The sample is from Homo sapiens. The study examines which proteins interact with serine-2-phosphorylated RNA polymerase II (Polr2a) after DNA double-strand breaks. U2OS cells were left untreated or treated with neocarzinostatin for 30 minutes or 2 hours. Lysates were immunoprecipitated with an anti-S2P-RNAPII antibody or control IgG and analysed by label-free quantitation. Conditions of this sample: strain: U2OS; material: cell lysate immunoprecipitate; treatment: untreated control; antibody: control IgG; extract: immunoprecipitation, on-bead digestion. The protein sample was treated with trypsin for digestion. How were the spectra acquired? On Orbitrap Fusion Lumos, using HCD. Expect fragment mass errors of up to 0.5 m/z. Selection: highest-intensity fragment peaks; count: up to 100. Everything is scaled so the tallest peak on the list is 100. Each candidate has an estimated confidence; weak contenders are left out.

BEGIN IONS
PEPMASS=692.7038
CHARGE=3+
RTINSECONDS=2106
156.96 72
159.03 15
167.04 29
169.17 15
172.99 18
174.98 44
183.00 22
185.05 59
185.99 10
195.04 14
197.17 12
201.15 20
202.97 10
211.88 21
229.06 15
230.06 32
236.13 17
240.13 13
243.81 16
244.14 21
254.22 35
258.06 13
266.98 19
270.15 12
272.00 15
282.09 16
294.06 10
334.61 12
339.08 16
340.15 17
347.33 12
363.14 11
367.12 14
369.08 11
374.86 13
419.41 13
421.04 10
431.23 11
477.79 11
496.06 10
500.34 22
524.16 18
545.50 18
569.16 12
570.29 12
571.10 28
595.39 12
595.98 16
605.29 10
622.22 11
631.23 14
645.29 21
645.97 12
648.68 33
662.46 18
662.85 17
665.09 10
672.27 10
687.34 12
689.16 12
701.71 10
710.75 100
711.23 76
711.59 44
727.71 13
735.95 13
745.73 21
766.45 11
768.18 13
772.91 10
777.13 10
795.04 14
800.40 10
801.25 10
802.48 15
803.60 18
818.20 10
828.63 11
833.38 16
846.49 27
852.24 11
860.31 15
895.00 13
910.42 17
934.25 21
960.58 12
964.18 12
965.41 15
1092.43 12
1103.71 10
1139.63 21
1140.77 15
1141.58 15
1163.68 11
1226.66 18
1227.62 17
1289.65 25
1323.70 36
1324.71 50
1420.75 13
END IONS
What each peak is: y1 at 174.98, y6 at 672.27, y7 at 800.40, y10 at 1139.63, y10++ at 570.29, y11 at 1226.66, y12 at 1323.70, y12++ at 662.46, y13 at 1420.75, y13++ at 710.75, y16++ at 846.49, b2 at 185.05, b3 at 272.00, b6 at 569.16, b2-H2O at 167.04, b4-H2O at 367.12, a3 at 244.14, a2 or y1-H2O at 156.96, y10 isotope at 1140.77, y11 isotope at 1227.62
Ranking:
1. SPSLSPSPPSPLEKTPLGER - 99%
Modifications: none
Monoisotopic mass: 2075.0899 Da
Error: -0.2 ppm
Matched intensity: 30%
Protein: Microtubule-associated protein 1B (MAP1B, P46821)
Position in protein: 1256-1275
Neutral mass: 2075.090 Da